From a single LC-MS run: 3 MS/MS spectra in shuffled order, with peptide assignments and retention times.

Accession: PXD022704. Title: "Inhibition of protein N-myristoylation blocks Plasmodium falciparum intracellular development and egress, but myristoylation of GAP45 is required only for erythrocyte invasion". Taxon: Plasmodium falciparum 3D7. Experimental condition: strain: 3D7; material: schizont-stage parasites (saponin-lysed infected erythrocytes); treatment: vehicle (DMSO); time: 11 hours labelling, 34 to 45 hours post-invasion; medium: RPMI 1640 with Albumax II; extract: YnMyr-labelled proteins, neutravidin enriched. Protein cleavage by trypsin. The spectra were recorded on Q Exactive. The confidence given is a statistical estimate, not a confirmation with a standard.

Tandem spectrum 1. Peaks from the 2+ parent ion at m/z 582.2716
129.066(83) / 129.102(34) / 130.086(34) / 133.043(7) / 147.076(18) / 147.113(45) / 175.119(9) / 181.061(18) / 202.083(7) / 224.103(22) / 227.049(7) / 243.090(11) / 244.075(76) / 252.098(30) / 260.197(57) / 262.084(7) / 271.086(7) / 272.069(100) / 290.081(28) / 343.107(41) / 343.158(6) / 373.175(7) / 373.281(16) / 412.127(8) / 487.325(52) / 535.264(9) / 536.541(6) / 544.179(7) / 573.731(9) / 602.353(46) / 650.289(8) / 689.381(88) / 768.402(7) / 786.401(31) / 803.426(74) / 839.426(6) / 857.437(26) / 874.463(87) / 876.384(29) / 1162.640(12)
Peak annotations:
* 129.102 = y1-H2O
* 130.086 = y1-NH3
* 133.043 = imm(C(cam))
* 147.113 = y1
* 202.083 = int NS
* 260.197 = y2
* 262.084 = a2
* 272.069 = b2-H2O
* 290.081 = b2
* 343.107 = b3-H2O
* 343.158 = int N(deam)NI
* 373.281 = y3
* 487.325 = y4
* 544.179 = b5-H2O
* 602.353 = y5
* 689.381 = y6
* 786.401 = y7-NH3
* 803.426 = y7
* 857.437 = y8-NH3
* 874.463 = y8
Peptide candidates:
  EC(cam)ANSN(deam)NILK | high, 90%
  EC(cam)ANSNN(deam)ILK | very low, 5%
Positional isomers that this scan does not fully resolve.
RT: 26.4 min

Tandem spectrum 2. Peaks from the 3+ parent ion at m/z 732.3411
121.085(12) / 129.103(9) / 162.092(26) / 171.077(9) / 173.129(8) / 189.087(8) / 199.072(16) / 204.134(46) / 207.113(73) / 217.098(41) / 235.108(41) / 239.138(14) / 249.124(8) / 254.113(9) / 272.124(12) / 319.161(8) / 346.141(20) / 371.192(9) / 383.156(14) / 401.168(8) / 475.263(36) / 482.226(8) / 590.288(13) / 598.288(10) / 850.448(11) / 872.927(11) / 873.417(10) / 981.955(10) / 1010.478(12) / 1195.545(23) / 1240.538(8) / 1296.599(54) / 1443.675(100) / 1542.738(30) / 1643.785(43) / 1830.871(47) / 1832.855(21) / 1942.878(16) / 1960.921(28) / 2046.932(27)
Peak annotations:
* 129.103 = y1-H2O
* 171.077 = int ST-H2O
* 189.087 = int ST
* 204.134 = y2
* 207.113 = a2
* 217.098 = b2-H2O
* 235.108 = b2
* 249.124 = int FT
* 319.161 = y3
* 346.141 = b3-H2O
* 475.263 = y4
* 590.288 = y5
* 598.288 = y10++
* 850.448 = y7
* 872.927 = y15++
* 1010.478 = y8
* 1195.545 = y10
* 1296.599 = y11
* 1443.675 = y12
* 1542.738 = y13
* 1643.785 = y14
* 1942.878 = y17-H2O
* 1960.921 = y17
Peptide candidates:
  FSESTTVFTGQC(cam)FIDRN(deam)GK | very high, 99%
RT: 66.7 min

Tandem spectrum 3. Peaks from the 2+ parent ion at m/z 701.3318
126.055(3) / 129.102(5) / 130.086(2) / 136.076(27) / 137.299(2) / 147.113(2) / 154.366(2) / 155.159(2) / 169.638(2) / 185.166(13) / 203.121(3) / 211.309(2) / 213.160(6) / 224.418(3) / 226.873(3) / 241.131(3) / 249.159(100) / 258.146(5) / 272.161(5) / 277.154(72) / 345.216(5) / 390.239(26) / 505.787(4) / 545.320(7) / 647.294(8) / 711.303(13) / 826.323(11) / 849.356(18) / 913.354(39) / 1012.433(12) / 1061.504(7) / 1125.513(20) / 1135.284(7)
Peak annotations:
* 129.102 = y1-H2O
* 130.086 = y1-NH3
* 136.076 = imm(Y)
* 147.113 = y1
* 185.166 = int LV-CO
* 213.160 = int LV
* 249.159 = a2
* 258.146 = y2-NH3
* 277.154 = b2
* 390.239 = b3
* 711.303 = y6
* 826.323 = y7
* 849.356 = y8-CH4SO
* 913.354 = y8
* 1012.433 = y9
* 1125.513 = y10
Peptide candidates:
  YILVSN(deam)SSM(ox)DQK | very high, 98%
RT: 43.1 min